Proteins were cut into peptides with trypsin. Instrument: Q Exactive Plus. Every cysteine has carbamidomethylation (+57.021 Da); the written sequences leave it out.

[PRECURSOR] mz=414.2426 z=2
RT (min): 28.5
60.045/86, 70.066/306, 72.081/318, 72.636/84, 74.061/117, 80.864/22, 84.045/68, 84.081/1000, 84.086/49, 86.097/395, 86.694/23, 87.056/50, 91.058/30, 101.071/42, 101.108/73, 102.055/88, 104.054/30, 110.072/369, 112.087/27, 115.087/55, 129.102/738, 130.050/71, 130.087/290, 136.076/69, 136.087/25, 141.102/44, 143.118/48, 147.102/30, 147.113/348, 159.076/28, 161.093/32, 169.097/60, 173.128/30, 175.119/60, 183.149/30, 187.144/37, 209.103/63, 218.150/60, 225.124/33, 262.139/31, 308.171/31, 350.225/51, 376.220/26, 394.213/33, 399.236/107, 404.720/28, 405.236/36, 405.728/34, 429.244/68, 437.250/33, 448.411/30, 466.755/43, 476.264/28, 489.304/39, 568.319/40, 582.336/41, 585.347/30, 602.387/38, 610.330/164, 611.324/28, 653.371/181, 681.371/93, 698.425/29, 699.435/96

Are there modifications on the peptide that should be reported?
Yes (acetylation on the N-terminus).

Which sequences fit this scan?
1) (+42.01)-SLRPNAK (probable, 90%)

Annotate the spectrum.
imm. S	60.045
imm. P	70.066
imm. K-NH3	84.081
imm. L/I	86.097
imm. N	87.056
imm. K	101.108
a1	102.055
imm. R-NH3	112.087
y1-H2O	129.102
b1	130.050
y1-NH3	130.087
y1	147.113
y2	218.150
b2-H2O	225.124
b3	399.236
prec-H2O++	405.236
prec-NH3++	405.728
y4	429.244
y5-NH3	568.319
a5	582.336
y5	585.347
b5	610.330
a6	653.371
b6	681.371
y6	698.425

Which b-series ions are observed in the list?
b1, b3, b5 and b6.

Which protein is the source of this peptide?
Importin subunit alpha-1 (IMPA1, Q96321), residues 2 to 8 (not unique: other genes encoding it, 3).

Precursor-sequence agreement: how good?
By calculation the m/z is 414.2403, which means an error of +5.5 ppm.